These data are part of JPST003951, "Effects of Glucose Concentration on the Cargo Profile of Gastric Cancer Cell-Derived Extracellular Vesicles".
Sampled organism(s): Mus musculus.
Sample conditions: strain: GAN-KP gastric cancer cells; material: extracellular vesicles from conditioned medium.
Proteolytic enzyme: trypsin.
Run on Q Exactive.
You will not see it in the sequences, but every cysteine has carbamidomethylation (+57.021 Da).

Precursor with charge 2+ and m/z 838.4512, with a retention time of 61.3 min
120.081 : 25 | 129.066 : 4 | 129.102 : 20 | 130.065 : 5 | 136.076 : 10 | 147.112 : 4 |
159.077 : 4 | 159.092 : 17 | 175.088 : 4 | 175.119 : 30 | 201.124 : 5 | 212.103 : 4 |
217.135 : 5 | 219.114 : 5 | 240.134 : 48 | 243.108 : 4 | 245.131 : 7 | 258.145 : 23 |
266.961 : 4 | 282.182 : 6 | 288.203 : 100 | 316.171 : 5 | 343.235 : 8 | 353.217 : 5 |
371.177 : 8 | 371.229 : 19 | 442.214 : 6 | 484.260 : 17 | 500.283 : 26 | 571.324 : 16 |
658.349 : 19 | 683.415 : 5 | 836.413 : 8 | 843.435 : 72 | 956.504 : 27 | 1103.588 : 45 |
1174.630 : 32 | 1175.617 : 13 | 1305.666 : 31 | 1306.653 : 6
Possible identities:
1. ASVIMAFIGQSAPDIR (99%)
Modified residues: none
Precursor error: +6.9 ppm
Cleavages seen: 11 of 15
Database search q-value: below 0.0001
Protein: LOC72520 protein (LOC72520, Q811J2)
Position in protein: 439-454
Precursor neutral mass: 1674.888 Da
Residues the ladder does not order: A1-S2, F7-I8, G9-Q10, P13-D14
Peaks accounted for:
* 288.203 = y2
* 843.435 = y8
* 240.134 = b3-H2O
* 1103.588 = y10
* 1174.630 = y11
* 1305.666 = y12
* 175.119 = y1
* 500.283 = y4
* 120.081 = immonium F
* 258.145 = b3
* 371.229 = b4
* 658.349 = y6
* 484.260 = b5-H2O
* 571.324 = y5
* 343.235 = a4
* 245.131 = internal IM
* 316.171 = internal IMA
* 217.135 = internal IM-CO
* 353.217 = b4-H2O
* 219.114 = internal AF
* 159.077 = b2